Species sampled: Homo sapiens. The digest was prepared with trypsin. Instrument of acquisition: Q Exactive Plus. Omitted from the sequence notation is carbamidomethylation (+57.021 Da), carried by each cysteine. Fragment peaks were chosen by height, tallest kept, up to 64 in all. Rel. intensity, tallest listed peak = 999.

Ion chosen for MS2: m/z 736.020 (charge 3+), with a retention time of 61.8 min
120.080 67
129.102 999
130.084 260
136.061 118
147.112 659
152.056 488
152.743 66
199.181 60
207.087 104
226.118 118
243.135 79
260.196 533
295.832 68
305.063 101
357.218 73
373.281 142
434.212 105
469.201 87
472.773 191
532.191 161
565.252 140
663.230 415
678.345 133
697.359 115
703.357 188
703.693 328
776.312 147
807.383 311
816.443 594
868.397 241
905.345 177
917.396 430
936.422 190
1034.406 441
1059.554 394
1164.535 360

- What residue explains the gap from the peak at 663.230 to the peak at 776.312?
  The peaks are 113.082 apart, matching leucine or isoleucine (L/I) with residue mass 113.084.

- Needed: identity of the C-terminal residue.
  Lysine, K.

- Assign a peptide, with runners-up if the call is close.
  HS(ph)NLMLEELDKAQEDILK
Estimated probability: 99%

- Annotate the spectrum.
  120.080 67 none
129.102 999 y(1)-H2O
130.084 260 y(1)-NH3
136.061 118 none
147.112 659 y(1)
152.056 488 none
152.743 66 none
199.181 60 none
207.087 104 b(2)-H3PO4
226.118 118 none
243.135 79 internal LE
260.196 533 y(2)
295.832 68 none
305.063 101 b(2)
357.218 73 none
373.281 142 y(3)
434.212 105 b(4)-H3PO4
469.201 87 none
472.773 191 y(8) 2+
532.191 161 b(4)
565.252 140 b(5)-H3PO4
663.230 415 b(5)
678.345 133 b(6)-H3PO4
697.359 115 none
703.357 188 prec-H3PO4 3+
703.693 328 prec-H3PO4 3+ isotope
776.312 147 b(6)
807.383 311 b(7)-H3PO4
816.443 594 y(7)
868.397 241 b(15)-H3PO4 2+
905.345 177 b(7)
917.396 430 b(15) 2+
936.422 190 b(8)-H3PO4
1034.406 441 b(8)
1059.554 394 y(9)
1164.535 360 b(10)-H3PO4

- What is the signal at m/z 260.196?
  m/z 260.196 is assigned as y(2), that is, the last 2 residues (LK), charge 1+.

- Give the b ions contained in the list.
  b2, b4, b5, b6, b7, b8 and b15.

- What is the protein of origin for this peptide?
  Band 4.1-like protein 2 (EPB41L2, O43491), residues 626 to 643.

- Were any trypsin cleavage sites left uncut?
  Missed sites: 1, after K11.